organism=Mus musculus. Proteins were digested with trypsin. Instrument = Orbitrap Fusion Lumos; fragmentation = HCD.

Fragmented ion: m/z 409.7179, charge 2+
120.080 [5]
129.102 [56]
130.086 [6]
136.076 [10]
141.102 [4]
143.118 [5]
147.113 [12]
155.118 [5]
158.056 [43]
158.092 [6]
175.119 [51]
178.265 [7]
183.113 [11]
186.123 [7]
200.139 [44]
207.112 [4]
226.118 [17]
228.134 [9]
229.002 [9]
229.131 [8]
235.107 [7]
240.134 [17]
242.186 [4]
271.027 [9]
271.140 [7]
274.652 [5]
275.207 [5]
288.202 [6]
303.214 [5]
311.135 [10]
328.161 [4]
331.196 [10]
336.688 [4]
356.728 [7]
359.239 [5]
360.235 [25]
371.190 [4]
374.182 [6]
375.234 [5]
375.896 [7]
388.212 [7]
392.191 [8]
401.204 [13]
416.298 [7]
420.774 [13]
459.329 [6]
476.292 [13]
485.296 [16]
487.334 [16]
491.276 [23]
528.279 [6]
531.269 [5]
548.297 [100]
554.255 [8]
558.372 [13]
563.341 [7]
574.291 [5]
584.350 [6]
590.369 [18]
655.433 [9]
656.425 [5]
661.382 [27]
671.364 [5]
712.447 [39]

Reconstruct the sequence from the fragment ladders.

Precursor m/z 409.7179, charge 2+, neutral mass 817.421 Da.

y ions, from the C-terminus, starting at water plus a proton (19.018):
y1 175.119: +156.101 = R
y2 303.214: +128.095 = K
y3 360.235: +57.021 = G
y4 491.276: +131.041 = M
y5 548.297: +57.021 = G
y6 661.382: +113.085 = L/I
Going from the last y ion to the whole peptide (MH+): 157.05 = N with the terminal +43.01

b ladder (N-terminus first), start = proton (1.007):
b1 158.056: +157.049 = N with the terminal +43.01
b2 271.140: +113.084 = L/I
b3 328.161: +57.021 = G

Peptide matched to the spectrum: [Carbamyl]-NLGMGKR, computed mass 817.423 Da. Caveat: nothing in these steps tells L from I.

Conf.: strong, 90%
What each peak is: b1 = 158.056 | y1-NH3 = 158.092 | y1 = 175.119 | b2 = 271.140 | y5²⁺ = 274.652 | y2 = 303.214 | b3-NH3 = 311.135 | b3 = 328.161 | y6²⁺ = 331.196 | y3 = 360.235 | precursor-NH3²⁺ = 401.204 | y4 = 491.276 | y5-NH3 = 531.269 | y5 = 548.297 | y6 = 661.382